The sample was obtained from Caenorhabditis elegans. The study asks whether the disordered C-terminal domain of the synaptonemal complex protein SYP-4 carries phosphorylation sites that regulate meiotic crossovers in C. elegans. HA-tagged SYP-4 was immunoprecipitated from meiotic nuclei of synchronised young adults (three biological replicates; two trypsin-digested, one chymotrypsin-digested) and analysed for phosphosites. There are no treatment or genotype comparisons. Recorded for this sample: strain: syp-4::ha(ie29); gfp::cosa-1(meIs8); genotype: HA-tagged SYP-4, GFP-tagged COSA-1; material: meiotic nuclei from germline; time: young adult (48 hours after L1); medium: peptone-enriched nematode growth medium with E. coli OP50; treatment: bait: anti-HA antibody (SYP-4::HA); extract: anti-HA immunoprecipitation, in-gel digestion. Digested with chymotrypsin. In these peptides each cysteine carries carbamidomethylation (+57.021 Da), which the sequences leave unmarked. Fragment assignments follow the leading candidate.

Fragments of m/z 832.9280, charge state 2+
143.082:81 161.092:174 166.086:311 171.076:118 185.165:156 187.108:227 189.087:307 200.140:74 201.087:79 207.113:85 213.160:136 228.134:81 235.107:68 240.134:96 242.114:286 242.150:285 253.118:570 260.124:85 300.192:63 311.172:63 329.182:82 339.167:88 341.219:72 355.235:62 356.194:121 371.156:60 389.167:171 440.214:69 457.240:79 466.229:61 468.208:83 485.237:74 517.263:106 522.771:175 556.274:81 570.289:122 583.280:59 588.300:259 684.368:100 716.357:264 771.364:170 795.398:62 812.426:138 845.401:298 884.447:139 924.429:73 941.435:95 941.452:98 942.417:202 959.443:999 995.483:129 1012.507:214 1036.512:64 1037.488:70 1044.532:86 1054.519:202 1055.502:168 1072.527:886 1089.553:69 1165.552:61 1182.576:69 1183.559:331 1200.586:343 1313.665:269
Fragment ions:
  166.086 y1 +F
  253.118 y2 +S
  189.087 b2 +ST
  260.124 b3 +A
  389.167 b4 +E
  517.263 b5 +K
  588.300 b6 +A
  716.357 b7 +Q
  845.401 b8 +E
  959.443 b9 +N
  1072.527 b10 +L
  1200.586 b11 +Q
  1313.665 b12 +L
  235.107 y2-H2O
  171.076 b2-H2O
  242.114 b3-H2O
  371.156 b4-H2O
  570.289 b6-H2O
  941.435 b9-H2O
  942.417 b9-NH3
  1054.519 b10-H2O
  1055.502 b10-NH3
  1182.576 b11-H2O
  1183.559 b11-NH3
  161.092 a2
  1044.532 a10
  185.165 internal LV-CO
  187.108 internal VS
  200.140 internal KA
  201.087 internal AE
  213.160 internal LV
  228.134 internal NL
  242.150 internal LQ
  300.192 internal LVS
  311.172 internal AEK-H2O
  329.182 internal AEK
  341.219 internal QLV
  355.235 internal LQL
  356.194 internal NLQ
  457.240 internal EKAQ
  485.237 internal QENL
Assignment: STAEKAQENLQLVSF
Assignment confidence: near certain, 99%
Mods: none; Calculated mass: 1663.8417 Da; Matched intensity: 79%; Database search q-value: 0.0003; From protein: Nop domain-containing protein (nol-58, O45012); Protein positions: 33-47; Protein's organism: Caenorhabditis elegans; Observed mass: 1663.841 Da; Residues the ladder does not order: S1-T2